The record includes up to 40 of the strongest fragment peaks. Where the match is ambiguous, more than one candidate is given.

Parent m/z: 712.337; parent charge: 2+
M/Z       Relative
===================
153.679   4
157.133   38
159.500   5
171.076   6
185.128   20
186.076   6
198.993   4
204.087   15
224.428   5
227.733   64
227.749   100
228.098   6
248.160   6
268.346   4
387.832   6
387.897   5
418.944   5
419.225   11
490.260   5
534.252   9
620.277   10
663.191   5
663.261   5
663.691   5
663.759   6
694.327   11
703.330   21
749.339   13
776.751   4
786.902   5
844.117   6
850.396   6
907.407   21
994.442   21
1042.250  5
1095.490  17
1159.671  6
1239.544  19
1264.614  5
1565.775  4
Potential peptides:
* ALGSTSGTSQDGNTK: 99%
Backbone bonds with an ion: 9 of 14; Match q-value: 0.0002; Precursor neutral mass: 1422.659 Da; Residues whose order the peaks leave open: A1-L2, G3-S4, S9-Q10, G12-N13, T14-K15
Fragment assignments:
m/z 157.133: a2
m/z 994.442: y10
m/z 907.407: y9
m/z 703.330: parent-H2O++
m/z 185.128: b2
m/z 1239.544: y13
m/z 1095.490: y11
m/z 749.339: y7
m/z 419.225: y4
m/z 620.277: y13++
m/z 534.252: y5
m/z 248.160: y2
m/z 850.396: y8

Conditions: Cleavage enzyme: trypsin. Note that fragmentation was by HCD.